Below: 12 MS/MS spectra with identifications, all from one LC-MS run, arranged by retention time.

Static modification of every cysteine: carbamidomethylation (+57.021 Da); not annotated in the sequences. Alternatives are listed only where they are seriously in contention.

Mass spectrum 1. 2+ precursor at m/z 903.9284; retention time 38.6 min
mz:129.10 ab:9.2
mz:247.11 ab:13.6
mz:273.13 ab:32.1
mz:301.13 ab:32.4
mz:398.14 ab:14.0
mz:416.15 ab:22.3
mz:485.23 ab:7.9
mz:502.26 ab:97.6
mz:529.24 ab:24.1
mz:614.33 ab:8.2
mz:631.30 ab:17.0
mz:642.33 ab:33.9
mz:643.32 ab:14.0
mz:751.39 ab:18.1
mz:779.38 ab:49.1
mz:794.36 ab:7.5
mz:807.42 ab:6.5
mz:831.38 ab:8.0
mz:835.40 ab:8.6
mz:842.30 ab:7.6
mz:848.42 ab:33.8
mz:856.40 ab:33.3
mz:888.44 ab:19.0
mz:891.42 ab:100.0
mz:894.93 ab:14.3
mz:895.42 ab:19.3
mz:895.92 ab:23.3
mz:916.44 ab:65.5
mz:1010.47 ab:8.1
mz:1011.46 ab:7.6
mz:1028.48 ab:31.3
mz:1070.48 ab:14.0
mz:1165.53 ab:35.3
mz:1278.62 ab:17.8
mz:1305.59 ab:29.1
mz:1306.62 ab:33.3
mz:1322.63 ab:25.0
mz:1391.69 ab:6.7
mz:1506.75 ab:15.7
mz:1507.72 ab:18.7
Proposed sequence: HYDLLHHPYEPSGNK
Match confidence: 99%
Bond coverage: 10 of 14
Source protein: Cell division cycle 5-like protein (CDC5L, Q99459)
Explained peaks: 502.26 is y5; 631.30 is y6; 794.36 is y7; 891.42 is y8; 1028.48 is y9; 1165.53 is y10; 1278.62 is y11; 1391.69 is y12; 835.40 is y14^2; 301.13 is b2; 416.15 is b3; 529.24 is b4; 642.33 is b5; 779.38 is b6; 916.44 is b7; 1305.59 is b10; 129.10 is y1-H2O; 485.23 is y5-NH3; 1010.47 is y9-H2O; 1011.46 is y9-NH3; 398.14 is b3-H2O; 273.13 is a2; 614.33 is a5; 751.39 is a6; 888.44 is a7; 894.93 is prec-H2O^2; 895.42 is prec-NH3^2; 895.92 is prec-NH3^2+i

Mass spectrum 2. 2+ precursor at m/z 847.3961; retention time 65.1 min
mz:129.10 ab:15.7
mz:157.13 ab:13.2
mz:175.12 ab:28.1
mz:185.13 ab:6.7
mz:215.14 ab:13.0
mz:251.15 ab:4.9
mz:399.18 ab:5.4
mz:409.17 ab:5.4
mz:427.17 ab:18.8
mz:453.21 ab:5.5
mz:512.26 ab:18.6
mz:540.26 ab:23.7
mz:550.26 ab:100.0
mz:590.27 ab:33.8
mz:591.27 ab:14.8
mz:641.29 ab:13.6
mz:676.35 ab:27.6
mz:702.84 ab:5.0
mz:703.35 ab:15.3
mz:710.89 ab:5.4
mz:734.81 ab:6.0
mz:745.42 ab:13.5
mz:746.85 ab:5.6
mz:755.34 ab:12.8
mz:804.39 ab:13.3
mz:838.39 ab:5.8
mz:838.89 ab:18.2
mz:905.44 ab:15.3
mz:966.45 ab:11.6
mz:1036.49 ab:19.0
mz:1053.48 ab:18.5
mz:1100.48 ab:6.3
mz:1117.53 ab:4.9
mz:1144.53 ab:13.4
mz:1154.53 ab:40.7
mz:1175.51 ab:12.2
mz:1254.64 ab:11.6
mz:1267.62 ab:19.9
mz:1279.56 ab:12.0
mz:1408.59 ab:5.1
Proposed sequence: MASHLTSTSLDPYDR
Match confidence: 99%
Bond coverage: 7 of 14
Source protein: RNA-binding protein 4 (RBM4, Q9BWF3)
Explained peaks: 175.12 is y1; 453.21 is y3; 550.26 is y4; 966.45 is y8; 1053.48 is y9; 1154.53 is y10; 1267.62 is y11; 427.17 is b4; 540.26 is b5; 1144.53 is b11; 409.17 is b4-H2O; 399.18 is a4; 512.26 is a5; 838.39 is prec-H2O^2; 838.89 is prec-NH3^2; 215.14 is int(LT); 251.15 is int(HL)

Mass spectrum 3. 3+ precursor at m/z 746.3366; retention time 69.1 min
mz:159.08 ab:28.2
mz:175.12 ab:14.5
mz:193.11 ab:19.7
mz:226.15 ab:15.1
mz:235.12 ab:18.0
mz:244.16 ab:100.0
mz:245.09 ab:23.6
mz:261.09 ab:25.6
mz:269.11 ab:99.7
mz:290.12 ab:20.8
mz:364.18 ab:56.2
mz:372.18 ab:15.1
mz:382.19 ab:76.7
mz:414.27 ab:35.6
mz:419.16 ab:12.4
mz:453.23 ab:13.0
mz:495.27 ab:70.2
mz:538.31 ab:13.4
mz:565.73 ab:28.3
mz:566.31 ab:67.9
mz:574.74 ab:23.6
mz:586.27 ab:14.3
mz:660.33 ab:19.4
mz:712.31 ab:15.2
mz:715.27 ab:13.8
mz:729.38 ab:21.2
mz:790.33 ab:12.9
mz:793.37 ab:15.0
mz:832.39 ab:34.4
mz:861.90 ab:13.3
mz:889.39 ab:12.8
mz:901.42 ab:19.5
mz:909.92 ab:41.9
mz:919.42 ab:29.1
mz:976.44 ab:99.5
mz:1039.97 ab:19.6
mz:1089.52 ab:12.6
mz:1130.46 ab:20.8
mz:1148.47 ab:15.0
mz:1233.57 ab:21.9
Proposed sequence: SAMEPHHVN(+0.98)GSLGSGDMDGLPK
Match confidence: 99%
Bond coverage: 13 of 21
Source protein: Single-stranded DNA-binding protein 4 (SSBP4, Q9BWG4)
Explained peaks: 244.16 is y2; 414.27 is y4; 660.33 is y6; 832.39 is y8; 919.42 is y9; 976.44 is y10; 1089.52 is y11; 1233.57 is y13; 909.92 is y18^2; 1039.97 is y20^2; 159.08 is b2; 290.12 is b3; 419.16 is b4; 790.33 is b7; 889.39 is b8; 1148.47 is b11; 574.74 is b11^2; 226.15 is y2-H2O; 1130.46 is b11-H2O; 565.73 is b11-H2O^2; 235.12 is int(PH); 261.09 is int(ME); 372.18 is int(PHH); 586.27 is int(PHHVN(+0.98))

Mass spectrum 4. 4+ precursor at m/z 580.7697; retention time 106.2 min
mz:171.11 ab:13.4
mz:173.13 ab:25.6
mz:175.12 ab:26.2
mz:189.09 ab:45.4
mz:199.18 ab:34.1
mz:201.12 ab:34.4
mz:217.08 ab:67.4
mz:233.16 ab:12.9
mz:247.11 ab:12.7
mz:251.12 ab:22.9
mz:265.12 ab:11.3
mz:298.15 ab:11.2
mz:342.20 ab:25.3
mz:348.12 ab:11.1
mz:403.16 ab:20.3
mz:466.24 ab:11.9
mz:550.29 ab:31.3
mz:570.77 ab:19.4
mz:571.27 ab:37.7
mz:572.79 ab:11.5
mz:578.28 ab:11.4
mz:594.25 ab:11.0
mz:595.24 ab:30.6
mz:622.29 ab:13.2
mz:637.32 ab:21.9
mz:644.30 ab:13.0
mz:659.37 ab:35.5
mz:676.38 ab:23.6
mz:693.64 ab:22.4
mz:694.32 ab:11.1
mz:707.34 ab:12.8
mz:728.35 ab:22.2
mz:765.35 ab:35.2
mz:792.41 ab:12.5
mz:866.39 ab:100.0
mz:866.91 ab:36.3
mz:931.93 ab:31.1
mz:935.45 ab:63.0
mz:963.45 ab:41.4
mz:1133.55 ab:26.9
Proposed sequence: AGISEMFEGHQGPITGIHCHAA
Match confidence: 90%
Bond coverage: 8 of 21
Source protein: Cytoplasmic dynein 1 intermediate chain 2 (DYNC1I2, Q13409)
Explained peaks: 298.15 is y3; 595.24 is y5; 765.35 is y7; 866.39 is y8; 1133.55 is y11; 728.35 is y14^2; 931.93 is y17^2; 693.64 is y19^3; 348.12 is int(SEM)

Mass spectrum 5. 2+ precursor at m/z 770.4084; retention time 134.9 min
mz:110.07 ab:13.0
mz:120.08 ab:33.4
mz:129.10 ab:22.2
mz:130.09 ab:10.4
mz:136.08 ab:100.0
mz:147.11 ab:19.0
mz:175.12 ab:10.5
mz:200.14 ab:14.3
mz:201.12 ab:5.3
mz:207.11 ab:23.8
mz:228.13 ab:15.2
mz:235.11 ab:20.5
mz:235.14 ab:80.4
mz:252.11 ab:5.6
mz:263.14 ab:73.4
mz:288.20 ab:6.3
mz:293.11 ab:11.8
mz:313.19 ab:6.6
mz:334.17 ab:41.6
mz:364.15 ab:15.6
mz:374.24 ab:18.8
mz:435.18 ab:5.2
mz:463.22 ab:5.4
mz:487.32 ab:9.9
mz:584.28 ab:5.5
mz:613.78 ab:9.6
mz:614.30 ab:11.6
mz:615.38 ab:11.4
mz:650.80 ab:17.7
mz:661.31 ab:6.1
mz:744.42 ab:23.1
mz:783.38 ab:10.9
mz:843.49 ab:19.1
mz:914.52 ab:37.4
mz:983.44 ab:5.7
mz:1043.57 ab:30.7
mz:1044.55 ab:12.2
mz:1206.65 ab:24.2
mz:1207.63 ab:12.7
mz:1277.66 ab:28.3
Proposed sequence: VYAYEAVEQLNIK
Match confidence: 99%
Bond coverage: 10 of 12
Source protein: RING-type E3 ubiquitin-protein ligase PPIL2 (PPIL2, Q13356)
Explained peaks: 147.11 is y1; 374.24 is y3; 487.32 is y4; 615.38 is y5; 744.42 is y6; 843.49 is y7; 914.52 is y8; 1043.57 is y9; 1206.65 is y10; 1277.66 is y11; 263.14 is b2; 334.17 is b3; 129.10 is y1-H2O; 130.09 is y1-NH3; 235.14 is a2; 200.14 is int(LN-CO); 207.11 is int(YA-CO); 228.13 is int(LN); 235.11 is int(YA); 293.11 is int(YE); 364.15 is int(AYE); 435.18 is int(AYEA); 463.22 is int(YEAV); 136.08 is imm Y

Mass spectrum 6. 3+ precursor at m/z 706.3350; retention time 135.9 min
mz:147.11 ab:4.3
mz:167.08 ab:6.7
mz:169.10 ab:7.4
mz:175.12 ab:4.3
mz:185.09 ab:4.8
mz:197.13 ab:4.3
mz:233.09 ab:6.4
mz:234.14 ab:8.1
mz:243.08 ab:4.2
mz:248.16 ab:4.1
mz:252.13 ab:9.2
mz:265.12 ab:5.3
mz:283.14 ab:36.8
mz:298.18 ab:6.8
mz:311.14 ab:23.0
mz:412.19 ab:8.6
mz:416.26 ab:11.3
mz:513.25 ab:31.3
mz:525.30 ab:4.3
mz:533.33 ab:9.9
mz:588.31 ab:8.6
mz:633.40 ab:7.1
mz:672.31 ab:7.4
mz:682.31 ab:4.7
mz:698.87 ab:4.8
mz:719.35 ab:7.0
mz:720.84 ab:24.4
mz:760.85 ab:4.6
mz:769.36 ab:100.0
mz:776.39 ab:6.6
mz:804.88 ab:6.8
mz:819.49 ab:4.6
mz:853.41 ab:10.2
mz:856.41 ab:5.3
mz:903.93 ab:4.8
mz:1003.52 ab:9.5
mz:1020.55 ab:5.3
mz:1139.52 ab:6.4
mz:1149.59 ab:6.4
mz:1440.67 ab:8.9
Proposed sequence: FYTPAPPGFGPEHMGDLQR
Match confidence: 99%
Bond coverage: 12 of 18
Source protein: DNA polymerase delta catalytic subunit (POLD1, P28340)
Explained peaks: 175.12 is y1; 416.26 is y3; 588.31 is y5; 719.35 is y6; 856.41 is y7; 1139.52 is y10; 672.31 is y12^2; 1440.67 is y13; 720.84 is y13^2; 769.36 is y14^2; 804.88 is y15^2; 853.41 is y16^2; 903.93 is y17^2; 311.14 is b2; 412.19 is b3; 760.85 is y14-NH3^2; 283.14 is a2; 169.10 is int(PA); 252.13 is int(PPG); 265.12 is int(YT)

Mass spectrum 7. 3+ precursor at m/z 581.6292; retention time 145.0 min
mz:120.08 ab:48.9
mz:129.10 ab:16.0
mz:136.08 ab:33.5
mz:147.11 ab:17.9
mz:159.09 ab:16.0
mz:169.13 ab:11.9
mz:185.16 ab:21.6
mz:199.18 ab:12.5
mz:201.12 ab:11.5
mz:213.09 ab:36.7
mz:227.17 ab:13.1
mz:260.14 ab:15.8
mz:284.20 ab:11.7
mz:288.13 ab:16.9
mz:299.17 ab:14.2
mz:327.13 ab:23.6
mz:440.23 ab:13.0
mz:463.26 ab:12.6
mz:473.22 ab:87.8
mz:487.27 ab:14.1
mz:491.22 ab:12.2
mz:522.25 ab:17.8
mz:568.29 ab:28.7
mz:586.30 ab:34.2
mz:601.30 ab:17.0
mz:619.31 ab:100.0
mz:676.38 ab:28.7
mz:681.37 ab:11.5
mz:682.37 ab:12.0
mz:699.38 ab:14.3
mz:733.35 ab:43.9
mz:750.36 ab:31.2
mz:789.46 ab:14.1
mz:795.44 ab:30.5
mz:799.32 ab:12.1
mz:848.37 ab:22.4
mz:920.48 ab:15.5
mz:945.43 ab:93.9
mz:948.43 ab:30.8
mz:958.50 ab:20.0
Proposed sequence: TWQGLIVPDNPPYDK
Match confidence: 99%
Bond coverage: 10 of 14
Source protein: Ubiquitin-conjugating enzyme E2 L3 (UBE2L3, P68036)
Explained peaks: 147.11 is y1; 522.25 is y4; 619.31 is y5; 733.35 is y6; 848.37 is y7; 945.43 is y8; 288.13 is b2; 473.22 is b4; 586.30 is b5; 699.38 is b6; 129.10 is y1-H2O; 601.30 is y5-H2O; 568.29 is b5-H2O; 681.37 is b6-H2O; 260.14 is a2; 199.18 is int(LI-CO); 213.09 is int(PD); 227.17 is int(LI); 284.20 is int(GLI); 299.17 is int(QGL); 327.13 is int(PDN); 136.08 is imm Y; 159.09 is imm W

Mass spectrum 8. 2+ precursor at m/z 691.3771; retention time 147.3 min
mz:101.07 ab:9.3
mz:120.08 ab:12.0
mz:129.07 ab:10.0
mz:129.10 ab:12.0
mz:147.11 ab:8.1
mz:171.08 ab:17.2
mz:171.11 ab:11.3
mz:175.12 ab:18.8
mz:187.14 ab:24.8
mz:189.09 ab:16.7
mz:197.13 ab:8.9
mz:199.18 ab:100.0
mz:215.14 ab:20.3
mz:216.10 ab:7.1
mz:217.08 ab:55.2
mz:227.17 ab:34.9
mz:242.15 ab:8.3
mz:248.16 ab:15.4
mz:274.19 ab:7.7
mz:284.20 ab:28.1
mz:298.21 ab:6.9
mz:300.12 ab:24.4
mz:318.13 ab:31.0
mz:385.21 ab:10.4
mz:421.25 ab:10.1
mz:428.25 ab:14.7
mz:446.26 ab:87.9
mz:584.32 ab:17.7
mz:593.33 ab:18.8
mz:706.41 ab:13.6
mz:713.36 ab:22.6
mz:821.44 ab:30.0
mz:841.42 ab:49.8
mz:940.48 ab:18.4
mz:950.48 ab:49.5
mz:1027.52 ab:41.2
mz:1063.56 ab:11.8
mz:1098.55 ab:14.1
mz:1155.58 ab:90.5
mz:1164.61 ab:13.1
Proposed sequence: LLGASVQEYFVR
Match confidence: 99%
Bond coverage: 10 of 11
Source protein: DNA topoisomerase 2-binding protein 1 (TOPBP1, Q92547)
Explained peaks: 175.12 is y1; 274.19 is y2; 421.25 is y3; 584.32 is y4; 713.36 is y5; 841.42 is y6; 940.48 is y7; 1027.52 is y8; 1098.55 is y9; 1155.58 is y10; 227.17 is b2; 284.20 is b3; 199.18 is a2; 129.07 is int(GA); 171.11 is int(LG); 216.10 is int(GAS); 242.15 is int(LGA); 101.07 is imm Q; 120.08 is imm F

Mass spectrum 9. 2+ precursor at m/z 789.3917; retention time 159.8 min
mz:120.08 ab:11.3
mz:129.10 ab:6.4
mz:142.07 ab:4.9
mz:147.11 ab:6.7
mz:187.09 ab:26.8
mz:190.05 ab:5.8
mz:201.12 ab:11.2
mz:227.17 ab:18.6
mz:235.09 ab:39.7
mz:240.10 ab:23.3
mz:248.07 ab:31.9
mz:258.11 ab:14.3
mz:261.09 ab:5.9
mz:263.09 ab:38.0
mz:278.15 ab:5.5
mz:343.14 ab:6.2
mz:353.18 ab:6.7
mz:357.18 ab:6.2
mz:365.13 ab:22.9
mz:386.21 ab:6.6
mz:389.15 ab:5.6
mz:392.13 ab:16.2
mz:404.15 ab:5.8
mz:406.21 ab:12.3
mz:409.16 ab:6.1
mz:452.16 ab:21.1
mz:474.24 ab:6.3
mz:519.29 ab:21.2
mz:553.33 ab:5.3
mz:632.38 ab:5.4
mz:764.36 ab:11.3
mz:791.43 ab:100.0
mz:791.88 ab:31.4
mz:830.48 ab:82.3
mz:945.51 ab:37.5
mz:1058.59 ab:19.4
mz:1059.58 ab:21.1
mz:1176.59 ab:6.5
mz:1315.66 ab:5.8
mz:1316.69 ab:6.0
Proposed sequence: MMEQLDPTLLQMK
Match confidence: 99%
Bond coverage: 10 of 12
Source protein: Transcriptional repressor CTCF (CTCF, P49711)
Explained peaks: 147.11 is y1; 278.15 is y2; 406.21 is y3; 519.29 is y4; 632.38 is y5; 830.48 is y7; 945.51 is y8; 1058.59 is y9; 263.09 is b2; 392.13 is b3; 129.10 is y1-H2O; 235.09 is a2; 357.18 is int(QLD); 389.15 is int(MEQ); 1059.58 is y9+i

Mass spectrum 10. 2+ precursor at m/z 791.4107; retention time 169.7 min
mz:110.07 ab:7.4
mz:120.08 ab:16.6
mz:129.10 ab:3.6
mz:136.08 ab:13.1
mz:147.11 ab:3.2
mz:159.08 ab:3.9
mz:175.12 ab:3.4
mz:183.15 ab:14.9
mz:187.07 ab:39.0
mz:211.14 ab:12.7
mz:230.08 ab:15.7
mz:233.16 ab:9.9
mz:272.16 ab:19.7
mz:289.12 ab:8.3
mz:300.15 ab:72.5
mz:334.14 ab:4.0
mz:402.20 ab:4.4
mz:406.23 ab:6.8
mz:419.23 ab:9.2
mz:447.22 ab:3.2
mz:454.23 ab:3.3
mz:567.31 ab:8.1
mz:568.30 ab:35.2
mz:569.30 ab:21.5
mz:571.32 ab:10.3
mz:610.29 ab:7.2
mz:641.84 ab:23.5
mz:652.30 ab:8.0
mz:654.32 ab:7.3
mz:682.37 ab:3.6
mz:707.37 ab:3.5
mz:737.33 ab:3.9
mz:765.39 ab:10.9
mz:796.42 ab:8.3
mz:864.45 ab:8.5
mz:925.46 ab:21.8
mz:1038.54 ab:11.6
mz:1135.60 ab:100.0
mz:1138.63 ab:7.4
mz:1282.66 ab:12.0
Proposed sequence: GEIFPIENIYSATK
Match confidence: 99%
Bond coverage: 9 of 13
Source protein: Protein phosphatase EYA3 (EYA3, Q99504)
Explained peaks: 147.11 is y1; 406.23 is y4; 682.37 is y6; 796.42 is y7; 925.46 is y8; 1038.54 is y9; 1135.60 is y10; 568.30 is y10^2; 1282.66 is y11; 641.84 is y11^2; 187.07 is b2; 300.15 is b3; 447.22 is b4; 129.10 is y1-H2O; 454.23 is y8-H2O^2; 159.08 is a2; 272.16 is a3; 419.23 is a4; 183.15 is int(PI-CO); 211.14 is int(PI); 567.31 is int(PIENI); 120.08 is imm F; 136.08 is imm Y

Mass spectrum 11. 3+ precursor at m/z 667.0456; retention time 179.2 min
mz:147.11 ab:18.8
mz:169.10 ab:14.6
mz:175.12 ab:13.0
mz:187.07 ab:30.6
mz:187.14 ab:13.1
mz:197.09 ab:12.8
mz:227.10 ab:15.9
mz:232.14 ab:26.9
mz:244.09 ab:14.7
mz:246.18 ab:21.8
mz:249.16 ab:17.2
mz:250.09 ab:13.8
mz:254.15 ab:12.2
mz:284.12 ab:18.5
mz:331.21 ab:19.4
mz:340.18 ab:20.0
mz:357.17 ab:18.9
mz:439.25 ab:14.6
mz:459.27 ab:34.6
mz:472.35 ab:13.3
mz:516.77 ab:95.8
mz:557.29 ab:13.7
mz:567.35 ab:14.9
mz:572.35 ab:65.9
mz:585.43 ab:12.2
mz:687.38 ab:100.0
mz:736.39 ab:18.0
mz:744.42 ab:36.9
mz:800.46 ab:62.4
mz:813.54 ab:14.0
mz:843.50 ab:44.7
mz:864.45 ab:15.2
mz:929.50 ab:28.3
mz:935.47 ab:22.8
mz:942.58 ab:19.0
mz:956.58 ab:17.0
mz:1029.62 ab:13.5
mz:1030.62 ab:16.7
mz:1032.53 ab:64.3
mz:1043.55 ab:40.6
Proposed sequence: LYKPEIVINELDLQVGR
Match confidence: 99%
Bond coverage: 11 of 16
Source protein: Midasin (MDN1, Q9NU22)
Explained peaks: 175.12 is y1; 232.14 is y2; 331.21 is y3; 459.27 is y4; 572.35 is y5; 687.38 is y6; 800.46 is y7; 929.50 is y8; 1043.55 is y9; 744.42 is b6; 843.50 is b7; 956.58 is b8; 249.16 is a2; 227.10 is int(PE); 244.09 is int(NE); 340.18 is int(PEI); 357.17 is int(INE); 439.25 is int(PEIV)

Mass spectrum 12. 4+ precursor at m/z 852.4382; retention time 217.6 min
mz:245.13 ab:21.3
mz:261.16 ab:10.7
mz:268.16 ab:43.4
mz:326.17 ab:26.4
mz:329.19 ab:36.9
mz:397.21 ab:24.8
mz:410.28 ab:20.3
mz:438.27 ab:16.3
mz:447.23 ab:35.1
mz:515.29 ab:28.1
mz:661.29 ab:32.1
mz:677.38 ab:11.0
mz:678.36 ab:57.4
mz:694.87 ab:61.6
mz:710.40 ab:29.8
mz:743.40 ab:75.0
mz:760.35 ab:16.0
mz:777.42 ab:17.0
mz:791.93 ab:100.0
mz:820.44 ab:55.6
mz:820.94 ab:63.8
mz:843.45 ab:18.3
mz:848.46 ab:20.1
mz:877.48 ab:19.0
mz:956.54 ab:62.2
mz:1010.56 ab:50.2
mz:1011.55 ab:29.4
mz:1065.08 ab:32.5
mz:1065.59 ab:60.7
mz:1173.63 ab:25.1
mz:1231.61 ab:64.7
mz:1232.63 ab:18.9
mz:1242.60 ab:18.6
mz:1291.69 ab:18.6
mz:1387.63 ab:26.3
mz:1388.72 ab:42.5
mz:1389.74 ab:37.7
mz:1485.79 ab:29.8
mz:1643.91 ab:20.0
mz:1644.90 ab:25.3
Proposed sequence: GDPFMLQQSTNPAPGILGPPPPSFHLGGPAVGPR
Match confidence: 90%
Bond coverage: 9 of 33
Source protein: Matrin-3 (MATR3, P43243)
Explained peaks: 329.19 is y3; 710.40 is y8; 1291.69 is y13; 1388.72 is y14; 694.87 is y14^2; 1485.79 is y15; 743.40 is y15^2; 791.93 is y16^2; 820.44 is y17^2; 1010.56 is y21^2; 661.29 is b6; 1387.63 is b13; 268.16 is int(PGI); 438.27 is int(PGILG); 820.94 is y17^2+i

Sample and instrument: The sample is from Homo sapiens. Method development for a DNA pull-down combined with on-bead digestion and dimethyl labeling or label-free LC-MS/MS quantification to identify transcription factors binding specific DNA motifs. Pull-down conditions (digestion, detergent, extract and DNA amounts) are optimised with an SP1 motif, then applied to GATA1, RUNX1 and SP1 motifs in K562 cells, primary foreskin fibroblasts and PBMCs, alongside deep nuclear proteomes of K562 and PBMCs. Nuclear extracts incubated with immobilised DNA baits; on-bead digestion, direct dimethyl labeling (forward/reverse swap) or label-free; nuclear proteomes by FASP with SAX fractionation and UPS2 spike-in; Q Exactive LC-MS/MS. Conditions of this sample: strain: K562; treatment: none (nuclear proteome); extract: nuclear extract, FASP digest; method: label-free, SAX fractionation; fraction: SAX pH 6. Fragmentation was carried out by HCD.